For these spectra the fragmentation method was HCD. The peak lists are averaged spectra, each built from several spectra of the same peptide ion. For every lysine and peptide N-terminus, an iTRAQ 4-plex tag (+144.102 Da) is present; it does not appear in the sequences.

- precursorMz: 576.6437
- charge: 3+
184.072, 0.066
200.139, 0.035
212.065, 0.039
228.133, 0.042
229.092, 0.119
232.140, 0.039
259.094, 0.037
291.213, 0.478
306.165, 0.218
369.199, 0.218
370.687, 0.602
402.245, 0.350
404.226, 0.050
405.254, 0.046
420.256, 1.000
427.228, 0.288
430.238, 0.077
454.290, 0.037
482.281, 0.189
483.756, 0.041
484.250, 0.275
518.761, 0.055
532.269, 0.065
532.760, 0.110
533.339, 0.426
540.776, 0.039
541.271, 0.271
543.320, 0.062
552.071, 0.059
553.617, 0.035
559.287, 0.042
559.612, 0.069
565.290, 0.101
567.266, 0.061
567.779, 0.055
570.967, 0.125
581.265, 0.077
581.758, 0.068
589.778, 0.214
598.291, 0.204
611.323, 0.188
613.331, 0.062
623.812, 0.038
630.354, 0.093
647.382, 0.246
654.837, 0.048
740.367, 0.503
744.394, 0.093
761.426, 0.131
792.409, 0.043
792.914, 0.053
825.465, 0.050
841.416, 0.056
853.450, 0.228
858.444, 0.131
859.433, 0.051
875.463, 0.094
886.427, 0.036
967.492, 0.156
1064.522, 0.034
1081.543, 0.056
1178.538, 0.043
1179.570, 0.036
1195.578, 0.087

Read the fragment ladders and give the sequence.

The neutral mass of the precursor (m/z 576.6437, 3+) is 1726.909 Da.

y ions read from the C-terminal end; the starting point is water plus a proton (19.018):
y1 291.213: +272.195 = K(+144.10)
y2 420.256: +129.043 = E
y3 533.339: +113.083 = L/I
y4 647.382: +114.043 = N
y5 761.426: +114.044 = N
y6 875.463: +114.037 = N
How far from the last y ion to MH+? 852.45 = an open gap

b series, N-terminal end first, starting from the mass of a proton (1.007):
b1 232.140: +231.133 = S with the terminal +144.10
b2 369.199: +137.059 = H
b3 482.281: +113.082 = L/I
b4 611.323: +129.042 = E
b5 740.367: +129.044 = E
b6 853.450: +113.083 = L/I
b7 967.492: +114.042 = N
b8 1081.543: +114.051 = N
b9 1195.578: +114.035 = N
Difference between MH+ less water and the last b ion: 514.33 = an open gap

SHIEELNNNIEK matches; calculated mass 1726.909 Da. Telling L from I takes more than these masses.

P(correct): 99%
Peak identities:
420.256 → y_2
370.687 → b_5^2+
740.367 → b_5
291.213 → y_1
533.339 → y_3
402.245 → y_2-H2O
427.228 → b_6^2+
484.250 → b_7^2+
541.271 → b_8^2+
647.382 → y_4
853.450 → b_6
306.165 → b_4^2+
369.199 → b_2
589.778 → b_9-NH3^2+
598.291 → b_9^2+
482.281 → b_3
611.323 → b_4
967.492 → b_7
761.426 → y_5
858.444 → y_6-NH3
570.967 → precursor-NH3^3+
229.092 → int. NN
532.760 → b_8-NH3^2+
875.463 → y_6
630.354 → y_4-NH3
744.394 → y_5-NH3
1195.578 → b_9
532.269 → b_8-H2O^2+
1081.543 → b_8
825.465 → a_6
654.837 → b_10^2+
228.133 → int. LN
232.140 → b_1
454.290 → a_3
259.094 → int. EE
200.139 → int. LN-CO